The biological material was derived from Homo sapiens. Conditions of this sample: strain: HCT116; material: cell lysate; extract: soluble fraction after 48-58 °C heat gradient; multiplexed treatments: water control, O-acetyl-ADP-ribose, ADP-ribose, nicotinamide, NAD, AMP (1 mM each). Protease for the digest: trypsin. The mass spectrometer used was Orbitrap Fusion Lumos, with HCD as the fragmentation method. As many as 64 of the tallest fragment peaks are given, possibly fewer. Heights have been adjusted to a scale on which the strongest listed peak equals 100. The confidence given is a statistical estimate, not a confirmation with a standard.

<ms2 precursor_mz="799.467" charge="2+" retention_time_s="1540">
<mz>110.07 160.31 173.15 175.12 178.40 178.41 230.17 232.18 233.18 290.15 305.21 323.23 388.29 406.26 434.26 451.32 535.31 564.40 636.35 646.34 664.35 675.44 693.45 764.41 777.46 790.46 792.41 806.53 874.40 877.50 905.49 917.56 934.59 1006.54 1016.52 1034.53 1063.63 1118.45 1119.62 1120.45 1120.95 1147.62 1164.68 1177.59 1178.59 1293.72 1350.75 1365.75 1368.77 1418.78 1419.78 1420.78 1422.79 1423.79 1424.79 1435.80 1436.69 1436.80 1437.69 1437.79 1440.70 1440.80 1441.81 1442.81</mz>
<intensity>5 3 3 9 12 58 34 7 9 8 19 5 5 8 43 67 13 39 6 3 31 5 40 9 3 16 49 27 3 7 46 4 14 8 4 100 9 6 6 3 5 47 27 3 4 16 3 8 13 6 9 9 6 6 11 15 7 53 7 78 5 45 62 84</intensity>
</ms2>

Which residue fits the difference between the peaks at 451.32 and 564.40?
The gap comes to 113.08. The residue that fits is leucine or isoleucine (L/I), residue mass 113.08.

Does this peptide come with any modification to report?
Reportable modification: yes; a TMTpro tag on the N-terminus and a TMTpro tag on K8.

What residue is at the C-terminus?
Lysine, K.

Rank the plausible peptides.
[TMTpro]-ETEQLEIK[TMTpro]
Certainty: 99%
Competing matches: none in contention

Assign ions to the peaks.
451.32 y1 | 564.40 y2 | 693.45 y3 | 806.53 y4 | 934.59 y5 | 1063.63 y6 | 1164.68 y7 | 434.26 b1 | 535.31 b2 | 664.35 b3 | 792.41 b4 | 905.49 b5 | 1034.53 b6 | 1147.62 b7 | 675.44 y3-H2O | 917.56 y5-NH3 | 646.34 b3-H2O | 1016.52 b6-H2O | 406.26 a1 | 636.35 a3 | 764.41 a4 | 877.50 a5 | 1006.54 a6 | 1119.62 a7 | 790.46 prec-H2O²⁺ | 305.21 cleaved tag

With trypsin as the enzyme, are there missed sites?
No missed sites.

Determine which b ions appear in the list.
b1, b2, b3, b4, b5, b6 and b7.

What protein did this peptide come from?
Condensin complex subunit 3 (NCAPG, Q9BPX3), residues 538 to 545.